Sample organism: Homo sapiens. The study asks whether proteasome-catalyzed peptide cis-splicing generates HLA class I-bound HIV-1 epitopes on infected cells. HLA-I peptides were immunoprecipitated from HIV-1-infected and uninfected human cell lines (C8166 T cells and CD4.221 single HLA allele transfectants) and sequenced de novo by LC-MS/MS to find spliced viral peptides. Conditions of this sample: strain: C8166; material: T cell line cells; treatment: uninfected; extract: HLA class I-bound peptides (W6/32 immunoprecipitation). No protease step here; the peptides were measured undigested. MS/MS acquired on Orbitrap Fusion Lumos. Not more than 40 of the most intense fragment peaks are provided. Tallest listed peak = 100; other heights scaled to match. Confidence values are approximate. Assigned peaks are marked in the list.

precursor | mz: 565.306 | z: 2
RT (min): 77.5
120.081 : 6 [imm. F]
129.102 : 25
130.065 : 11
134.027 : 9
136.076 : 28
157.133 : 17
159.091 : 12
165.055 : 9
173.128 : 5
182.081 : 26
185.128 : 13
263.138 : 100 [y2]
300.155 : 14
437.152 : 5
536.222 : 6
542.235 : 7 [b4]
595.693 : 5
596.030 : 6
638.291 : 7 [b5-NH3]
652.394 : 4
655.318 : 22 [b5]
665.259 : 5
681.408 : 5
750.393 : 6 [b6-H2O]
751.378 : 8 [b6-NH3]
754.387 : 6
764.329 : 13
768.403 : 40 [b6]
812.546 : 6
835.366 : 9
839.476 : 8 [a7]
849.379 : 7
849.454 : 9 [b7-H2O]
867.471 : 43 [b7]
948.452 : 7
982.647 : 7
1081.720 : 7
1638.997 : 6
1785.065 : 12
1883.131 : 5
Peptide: QEHFLIVPF 99%
Modified residues: none; Elemental formula: C56H80N12O13; Calculated mass: 1128.5968 Da; Intensity explained: 47%; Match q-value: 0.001; Source protein: Alpha-adducin (ADD1, P35611); Species: Homo sapiens; Order taken from the database: Q1-F4, P8-F9